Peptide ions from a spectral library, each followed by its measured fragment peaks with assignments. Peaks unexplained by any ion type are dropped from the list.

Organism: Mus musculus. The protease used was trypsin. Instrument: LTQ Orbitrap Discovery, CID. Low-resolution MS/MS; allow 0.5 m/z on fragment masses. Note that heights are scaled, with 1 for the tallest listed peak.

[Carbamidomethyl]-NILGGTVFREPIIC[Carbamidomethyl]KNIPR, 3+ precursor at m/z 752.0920
257.16	0.038 a2
285.02	0.036 b2
556.14	0.027 y9++
698.60	0.030 y11++
772.39	0.044 y12++
821.71	0.034 y13++
872.17	0.034 y14++
929.06	0.250 y16++
985.79	1.000 y17++
1042.28	0.026 y18++
Certainty: 0.85